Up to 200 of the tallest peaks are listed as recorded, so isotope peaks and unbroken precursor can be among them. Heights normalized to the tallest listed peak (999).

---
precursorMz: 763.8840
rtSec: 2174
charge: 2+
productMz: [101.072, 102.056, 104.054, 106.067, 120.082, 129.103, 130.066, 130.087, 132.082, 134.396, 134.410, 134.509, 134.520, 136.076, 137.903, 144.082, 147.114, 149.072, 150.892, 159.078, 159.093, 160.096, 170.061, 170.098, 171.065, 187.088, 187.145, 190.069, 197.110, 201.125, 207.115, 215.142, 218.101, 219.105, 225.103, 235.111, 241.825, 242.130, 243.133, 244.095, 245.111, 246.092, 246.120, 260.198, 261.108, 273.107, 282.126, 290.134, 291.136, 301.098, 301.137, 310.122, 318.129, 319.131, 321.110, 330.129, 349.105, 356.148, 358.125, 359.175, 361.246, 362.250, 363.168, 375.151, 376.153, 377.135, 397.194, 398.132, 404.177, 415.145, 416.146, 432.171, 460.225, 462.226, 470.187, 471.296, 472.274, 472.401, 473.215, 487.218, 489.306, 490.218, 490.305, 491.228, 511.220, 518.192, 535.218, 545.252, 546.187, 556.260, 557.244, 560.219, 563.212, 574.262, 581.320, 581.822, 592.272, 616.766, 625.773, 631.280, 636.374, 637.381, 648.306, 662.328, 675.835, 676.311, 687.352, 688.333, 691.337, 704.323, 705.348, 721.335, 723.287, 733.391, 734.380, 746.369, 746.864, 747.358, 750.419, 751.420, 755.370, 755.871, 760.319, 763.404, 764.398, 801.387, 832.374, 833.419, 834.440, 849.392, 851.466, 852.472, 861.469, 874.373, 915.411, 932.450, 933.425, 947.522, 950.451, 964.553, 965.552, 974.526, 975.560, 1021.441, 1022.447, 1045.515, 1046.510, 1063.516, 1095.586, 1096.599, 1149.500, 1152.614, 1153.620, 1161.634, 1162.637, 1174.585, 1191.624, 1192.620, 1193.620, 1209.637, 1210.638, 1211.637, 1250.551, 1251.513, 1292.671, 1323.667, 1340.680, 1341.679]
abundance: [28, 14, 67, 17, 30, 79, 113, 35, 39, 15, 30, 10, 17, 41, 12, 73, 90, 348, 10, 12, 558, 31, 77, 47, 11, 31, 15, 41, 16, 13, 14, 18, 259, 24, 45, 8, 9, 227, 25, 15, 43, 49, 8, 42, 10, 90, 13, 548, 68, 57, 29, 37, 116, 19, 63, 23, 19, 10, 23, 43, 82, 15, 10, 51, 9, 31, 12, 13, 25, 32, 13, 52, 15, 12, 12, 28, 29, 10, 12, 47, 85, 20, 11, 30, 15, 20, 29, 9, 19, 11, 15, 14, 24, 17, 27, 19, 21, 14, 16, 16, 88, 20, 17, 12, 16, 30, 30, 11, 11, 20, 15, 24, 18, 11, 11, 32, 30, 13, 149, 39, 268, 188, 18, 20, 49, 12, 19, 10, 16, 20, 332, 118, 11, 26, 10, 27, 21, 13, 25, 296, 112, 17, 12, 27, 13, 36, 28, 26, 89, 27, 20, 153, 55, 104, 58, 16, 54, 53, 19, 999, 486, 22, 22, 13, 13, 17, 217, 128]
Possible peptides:
1. WMGGMLTNFQTIK 0.99
Calculated monoisotopic mass: 1525.7421 Da
Share of listed intensity explained: 66%
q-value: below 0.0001
Order not shown by the fragments: none
Marked peaks:
101.072: imm. Q
104.054: imm. M
120.082: imm. F
129.103: y1-H2O
130.087: y1-NH3
147.114: y1
159.093: imm. W
160.096: imm. W 13C
187.145: int LT-CO
215.142: int LT
246.092: int MGG
260.198: y2
290.134: a2
291.136: a2 13C
318.129: b2
319.131: b2 13C
359.175: int GGML
361.246: y3
362.250: y3 13C
363.168: int TNF
375.151: b3
376.153: b3 13C
377.135: int MGGM
404.177: a4
432.171: b4
460.225: int MLTN
471.296: y4-H2O
472.274: y4-NH3
489.306: y4
490.305: y4 13C
491.228: int TNFQ
535.218: a5
563.212: b5
636.374: y5
637.381: y5 13C
662.328: y12-NH3 2+
733.391: y6-NH3
750.419: y6
751.420: y6 13C
755.370: prec-NH3 2+
755.871: prec-NH3 2+ 13C
834.440: y7-NH3
851.466: y7
852.472: y7 13C
947.522: y8-NH3
964.553: y8
965.552: y8 13C
1021.441: b9-NH3
1022.447: b9-NH3 13C
1095.586: y9
1096.599: y9 13C
1149.500: b10-NH3
1152.614: y10
1153.620: y10 13C
1191.624: y11-H2O
1192.620: y11-H2O 13C
1193.620: y11-H2O 13C2
1209.637: y11
1210.638: y11 13C
1211.637: y11 13C2
1250.551: b11-NH3
1340.680: y12
1341.679: y12 13C

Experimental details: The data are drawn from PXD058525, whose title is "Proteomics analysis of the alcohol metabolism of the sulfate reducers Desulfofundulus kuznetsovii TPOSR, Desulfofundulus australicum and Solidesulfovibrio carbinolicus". Experimental condition: material: cells; genotype: wild type; treatment: electron donor: ethanol; dose: 20 mM; medium: sulfate basal medium with cobalt and vitamin B12; time: mid-exponential phase. The proteins had been digested by trypsin. Acquisition: HCD on Orbitrap Exploris 480.